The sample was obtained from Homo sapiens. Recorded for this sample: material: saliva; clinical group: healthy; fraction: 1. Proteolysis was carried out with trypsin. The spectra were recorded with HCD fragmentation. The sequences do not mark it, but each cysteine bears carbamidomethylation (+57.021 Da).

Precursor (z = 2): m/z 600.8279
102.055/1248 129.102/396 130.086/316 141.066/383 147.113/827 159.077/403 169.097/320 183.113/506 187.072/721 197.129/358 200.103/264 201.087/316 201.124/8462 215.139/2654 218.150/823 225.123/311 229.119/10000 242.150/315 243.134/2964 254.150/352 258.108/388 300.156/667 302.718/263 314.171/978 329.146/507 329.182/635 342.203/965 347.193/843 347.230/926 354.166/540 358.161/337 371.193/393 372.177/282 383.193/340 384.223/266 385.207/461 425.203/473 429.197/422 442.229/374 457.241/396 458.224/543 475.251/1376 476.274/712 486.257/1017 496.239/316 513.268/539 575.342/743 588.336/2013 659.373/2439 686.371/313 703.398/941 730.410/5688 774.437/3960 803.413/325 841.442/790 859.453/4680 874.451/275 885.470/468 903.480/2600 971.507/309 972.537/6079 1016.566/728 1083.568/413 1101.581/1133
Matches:
* VELEAALQQ[Deamidated]AK 0.98
Chemical formula: C52H89N13O19
Precursor error: +1.2 ppm
Bonds covered: 10 of 10
Neutral mass: 1199.641 Da
Order taken from the database: none
Annotated peaks: {"102.055": "imm. E", "129.102": "y1-H2O+", "130.086": "y1-NH3+", "147.113": "y1+", "201.087": "internal EA", "201.124": "a2+", "215.139": "internal EL-CO", "218.150": "y2+", "225.123": "internal EL-H2O", "229.119": "b2+", "242.150": "internal LQ", "243.134": "internal EL", "258.108": "internal QQ[Deamidated]", "314.171": "internal LEA", "329.146": "internal QQ[Deamidated]A", "329.182": "y3-H2O+", "342.203": "b3+", "347.193": "y3+", "354.166": "internal ELE-H2O", "371.193": "internal LQQ[Deamidated]", "372.177": "internal ELE", "384.223": "internal AALQ", "385.207": "internal LEAA", "442.229": "internal ALQQ[Deamidated]", "457.241": "y4-H2O+", "458.224": "y4-NH3+", "475.251": "y4+", "588.336": "y5+", "659.373": "y6+", "730.410": "y7+", "841.442": "y8-H2O+", "859.453": "y8+", "972.537": "y9+", "1083.568": "y10-H2O+", "1101.581": "y10+"}